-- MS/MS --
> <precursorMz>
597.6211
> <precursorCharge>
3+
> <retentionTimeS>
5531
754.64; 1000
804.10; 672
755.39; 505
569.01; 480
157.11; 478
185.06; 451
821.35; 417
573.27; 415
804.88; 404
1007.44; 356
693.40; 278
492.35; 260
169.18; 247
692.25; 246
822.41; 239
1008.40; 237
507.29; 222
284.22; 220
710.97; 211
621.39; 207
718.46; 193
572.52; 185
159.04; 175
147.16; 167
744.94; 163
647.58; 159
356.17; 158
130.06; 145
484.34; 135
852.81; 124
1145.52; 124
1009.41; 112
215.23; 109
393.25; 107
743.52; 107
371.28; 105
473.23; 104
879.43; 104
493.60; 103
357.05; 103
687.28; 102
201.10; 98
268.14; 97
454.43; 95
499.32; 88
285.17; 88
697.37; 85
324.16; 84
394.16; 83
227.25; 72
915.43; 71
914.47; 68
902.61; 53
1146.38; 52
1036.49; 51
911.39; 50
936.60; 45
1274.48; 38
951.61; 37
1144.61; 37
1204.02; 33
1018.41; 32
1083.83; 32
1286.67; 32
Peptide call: SPVSFEHWEAEVAFR - 99%
PTMs: none
Precursor error: -0.5 ppm
Bonds covered: 11 of 14
Neutral mass: 1789.841 Da
Residues whose order the peaks leave open: F5-E6, A13-R15
Fragment annotation:
393.25 → y3
492.35 → y4
621.39 → y5
692.25 → y6
821.35 → y7
1007.44 → y8
1144.61 → y9
573.27 → y9^2
710.97 → y11^2
754.64 → y12^2
804.10 → y13^2
852.81 → y14^2
569.01 → y14^3
185.06 → b2
284.22 → b3
371.28 → b4
157.11 → a2 or y1-18
159.04 → Imm-W
822.41 → y7 isotope
1008.40 → y8 isotope

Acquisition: Species of origin: Danio rerio. The sample: material: extracellular vesicles. Proteins were cut into peptides with trypsin. Mass spectrometer LTQ Orbitrap, fragmentation HCD. Fragment m/z values are accurate only to about 0.5.